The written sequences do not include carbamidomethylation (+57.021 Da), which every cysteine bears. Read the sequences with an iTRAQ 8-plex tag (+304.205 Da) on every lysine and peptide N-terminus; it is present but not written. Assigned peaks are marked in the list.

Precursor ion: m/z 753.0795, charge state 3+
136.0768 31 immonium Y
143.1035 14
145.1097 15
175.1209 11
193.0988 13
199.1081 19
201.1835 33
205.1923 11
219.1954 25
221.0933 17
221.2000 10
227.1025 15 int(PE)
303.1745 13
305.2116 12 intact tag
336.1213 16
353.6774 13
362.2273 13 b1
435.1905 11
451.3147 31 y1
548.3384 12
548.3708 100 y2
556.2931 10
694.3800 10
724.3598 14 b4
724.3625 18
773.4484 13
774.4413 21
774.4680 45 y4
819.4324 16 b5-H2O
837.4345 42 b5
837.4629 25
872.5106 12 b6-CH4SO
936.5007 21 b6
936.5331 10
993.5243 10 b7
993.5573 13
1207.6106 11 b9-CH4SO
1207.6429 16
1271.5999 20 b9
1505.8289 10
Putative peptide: GM(+15.99)NTLVGYDLVPEPK 99%
Mods: oxidation on M2
Elemental formula: C87[13C]14H165N23[15N]2O30S
Precursor error: -5.2 ppm
Cleavages seen: 9 of 14
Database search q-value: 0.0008
Observed mass: 2256.217 Da
Order not shown by the fragments: M2-T4, Y8-D9, L10-V11, P12-E13

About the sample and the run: In terms of species, the sample is from Felis catus. The sample: time: 7 days post-infection. The proteins had been digested by trypsin. Instrument | TripleTOF 5600.